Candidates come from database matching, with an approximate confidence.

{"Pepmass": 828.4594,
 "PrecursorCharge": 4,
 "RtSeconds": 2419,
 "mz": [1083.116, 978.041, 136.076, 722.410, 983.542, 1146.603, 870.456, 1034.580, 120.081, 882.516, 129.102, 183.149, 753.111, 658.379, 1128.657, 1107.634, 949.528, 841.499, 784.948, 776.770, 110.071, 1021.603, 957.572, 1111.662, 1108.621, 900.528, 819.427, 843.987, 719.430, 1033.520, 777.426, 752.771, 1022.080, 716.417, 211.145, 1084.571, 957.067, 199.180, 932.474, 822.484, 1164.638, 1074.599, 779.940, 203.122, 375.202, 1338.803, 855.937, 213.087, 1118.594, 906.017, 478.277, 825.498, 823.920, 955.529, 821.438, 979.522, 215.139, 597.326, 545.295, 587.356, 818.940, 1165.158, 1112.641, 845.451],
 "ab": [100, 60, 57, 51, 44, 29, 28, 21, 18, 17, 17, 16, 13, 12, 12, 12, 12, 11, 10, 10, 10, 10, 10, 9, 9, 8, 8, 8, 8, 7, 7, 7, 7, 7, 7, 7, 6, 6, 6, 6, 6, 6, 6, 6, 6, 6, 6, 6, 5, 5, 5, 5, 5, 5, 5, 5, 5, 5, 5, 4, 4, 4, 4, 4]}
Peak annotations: {"y8+": 825.498, "y9+": 882.516, "y11+": 1111.662, "y13+": 1338.803, "y14++": 719.430, "y15++": 784.948, "y16++": 841.499, "y17++": 906.017, "y18++": 949.528, "y19++": 978.041, "y20++": 1034.580, "y21++": 1083.116, "y21+++": 722.410, "y22++": 1164.638, "y22+++": 776.770, "b2+": 215.139, "b5+": 545.295, "b6+": 658.379, "b8+": 870.456, "b9+": 983.542, "b10+": 1146.603, "y21-NH3++": 1074.599, "IP-CO internal": 183.149, "IP internal": 211.145, "PD internal": 213.087, "PIGSEI internal": 597.326, "imm(Y)": 136.076}
Sequence: ITSKDIPDIYPIGSEIMVQVTKGPIGTKGPR (near certain, 99%)
Mods: none | Theoretical neutral mass: 3309.8006 Da | Error: +2.4 ppm | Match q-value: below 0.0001 | Protein: Ribonuclease G (Amuc_0541, B2UP09) | Protein positions: 99-129 | Taxon: Akkermansia muciniphila | Neutral mass: 3309.808 Da

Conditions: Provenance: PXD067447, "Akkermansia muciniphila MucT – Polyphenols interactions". The sample was sourced from Akkermansia muciniphila ATCC BAA-835. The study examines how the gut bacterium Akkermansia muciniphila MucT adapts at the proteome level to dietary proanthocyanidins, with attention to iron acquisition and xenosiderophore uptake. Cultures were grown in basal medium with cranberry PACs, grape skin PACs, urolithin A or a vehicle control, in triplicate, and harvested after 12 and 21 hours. Experimental condition: strain: MucT (ATCC BAA-835); material: cells; medium: basal medium; treatment: vehicle control; time: 12 h. Digestion protease: trypsin. Instrument used: Orbitrap Exploris 480. Fragmentation used: HCD.